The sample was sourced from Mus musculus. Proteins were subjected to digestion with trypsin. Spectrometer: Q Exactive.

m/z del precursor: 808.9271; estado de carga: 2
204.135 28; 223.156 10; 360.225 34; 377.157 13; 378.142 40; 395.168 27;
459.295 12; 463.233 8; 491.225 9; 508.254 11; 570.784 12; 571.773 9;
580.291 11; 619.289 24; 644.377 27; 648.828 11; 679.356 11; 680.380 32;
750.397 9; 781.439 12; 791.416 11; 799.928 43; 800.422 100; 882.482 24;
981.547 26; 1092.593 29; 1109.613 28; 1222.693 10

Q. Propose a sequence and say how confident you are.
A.
1. QEHIQVTHGQVGVGK | high

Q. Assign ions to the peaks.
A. [(204.135, "y2"), (360.225, "y4"), (459.295, "y5"), (644.377, "y7"), (781.439, "y8"), (882.482, "y9"), (981.547, "y10"), (1109.613, "y11"), (1222.693, "y12"), (680.380, "y13^2"), (395.168, "b3"), (508.254, "b4"), (1092.593, "y11-NH3"), (377.157, "b3-H2O"), (378.142, "b3-NH3"), (491.225, "b4-NH3"), (619.289, "b5-NH3"), (570.784, "b10-H2O^2"), (648.828, "b12-H2O^2"), (799.928, "parent-H2O^2"), (800.422, "parent-NH3^2")]

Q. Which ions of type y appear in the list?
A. y2, y4, y5, y7, y8, y9, y10, y11, y12 and y13.

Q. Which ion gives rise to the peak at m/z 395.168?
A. m/z 395.168 is b3: the first 3 residues (QEH), charge 1+.

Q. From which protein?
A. Titin (Ttn, A2ASS6), residues 684 to 698.

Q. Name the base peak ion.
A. The peak at m/z 800.422 comes from parent-NH3^2, that is, the whole peptide after loss of ammonia.